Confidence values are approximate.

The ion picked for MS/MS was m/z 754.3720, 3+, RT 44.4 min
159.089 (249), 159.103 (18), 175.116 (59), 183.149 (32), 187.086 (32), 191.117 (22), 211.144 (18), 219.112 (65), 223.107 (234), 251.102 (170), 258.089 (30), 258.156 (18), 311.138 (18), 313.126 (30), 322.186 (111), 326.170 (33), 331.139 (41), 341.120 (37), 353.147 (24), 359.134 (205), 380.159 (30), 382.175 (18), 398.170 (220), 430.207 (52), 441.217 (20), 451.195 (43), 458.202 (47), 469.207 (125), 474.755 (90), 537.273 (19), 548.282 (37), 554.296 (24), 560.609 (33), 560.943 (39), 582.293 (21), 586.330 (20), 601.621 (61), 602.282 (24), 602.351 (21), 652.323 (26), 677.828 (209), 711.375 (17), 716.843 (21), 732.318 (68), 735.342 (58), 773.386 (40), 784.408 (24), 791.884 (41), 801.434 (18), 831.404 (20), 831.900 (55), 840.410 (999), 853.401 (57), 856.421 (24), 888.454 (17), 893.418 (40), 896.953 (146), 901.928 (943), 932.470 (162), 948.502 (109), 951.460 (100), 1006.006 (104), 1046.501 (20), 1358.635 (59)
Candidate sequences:
1. SYFALPLDYQDFPRPEFR (very strong)
Modifications: none
Calculated monoisotopic mass: 2260.0953 Da
Matched intensity: 59%
Bond coverage: 12 of 17
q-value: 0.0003
Neutral mass: 2260.094 Da
Residues whose order the peaks leave open: S1-Y2, Y9-D11, P13-R14, P15-E16
Peak labels: 175.116 (y1); 322.186 (y2); 548.282 (y4); 801.434 (y6); 948.502 (y7); 474.755 (y7²⁺); 677.828 (y10²⁺); 735.342 (y11²⁺); 791.884 (y12²⁺); 840.410 (y13²⁺); 896.953 (y14²⁺); 932.470 (y15²⁺); 1006.006 (y16²⁺); 251.102 (b2); 398.170 (b3); 469.207 (b4); 582.293 (b5); 784.408 (y6-NH3); 1046.501 (y8-NH3); 831.404 (y13-H2O²⁺); 831.900 (y13-NH3²⁺); 380.159 (b3-H2O); 451.195 (b4-H2O); 223.107 (a2); 554.296 (a5); 183.149 (int(LP-CO)); 191.117 (int(FA-CO)); 211.144 (int(LP)); 219.112 (int(FA)); 311.138 (int(YF)); 326.170 (int(PLD)); 382.175 (int(YFA)); 732.318 (int(PLDYQD))

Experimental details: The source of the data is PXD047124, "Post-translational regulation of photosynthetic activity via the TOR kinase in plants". Species: Nicotiana benthamiana. The peptides result from digestion with trypsin. Data were collected with HCD fragmentation on Q Exactive.